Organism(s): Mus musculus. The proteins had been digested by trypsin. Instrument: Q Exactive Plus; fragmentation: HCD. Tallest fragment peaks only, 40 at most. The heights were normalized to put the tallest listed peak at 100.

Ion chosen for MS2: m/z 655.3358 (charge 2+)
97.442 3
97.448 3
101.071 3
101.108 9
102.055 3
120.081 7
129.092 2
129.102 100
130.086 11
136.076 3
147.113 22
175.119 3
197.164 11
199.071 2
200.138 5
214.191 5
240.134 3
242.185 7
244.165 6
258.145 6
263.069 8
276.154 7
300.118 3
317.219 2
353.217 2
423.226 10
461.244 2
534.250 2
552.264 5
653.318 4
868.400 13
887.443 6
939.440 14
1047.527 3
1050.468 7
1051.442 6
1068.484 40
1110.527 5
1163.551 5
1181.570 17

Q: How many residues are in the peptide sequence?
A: It contains 11 residues.

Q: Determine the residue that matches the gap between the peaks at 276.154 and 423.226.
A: The residue matching the gap of 147.072 is phenylalanine (F), residue mass 147.068.

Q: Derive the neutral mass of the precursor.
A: 1308.657 Da. Working: subtract the proton mass 1.00728 from the m/z, then multiply by 2.

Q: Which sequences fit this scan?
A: KIEASQTEFEK, confident

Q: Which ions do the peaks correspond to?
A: y1 at 147.113, y2 at 276.154, y3 at 423.226, y4 at 552.264, y5 at 653.318, y7 at 868.400, y8 at 939.440, y9 at 1068.484, y10 at 1181.570, b2 at 242.185, b8 at 887.443, b10 at 1163.551, y1-H2O at 129.102, y1-NH3 at 130.086, y2-H2O at 258.145, y4-H2O at 534.250, y9-H2O at 1050.468, y9-NH3 at 1051.442, b3-H2O at 353.217, a1 at 101.108, a2 at 214.191, immonium Q at 101.071, immonium E at 102.055, immonium F at 120.081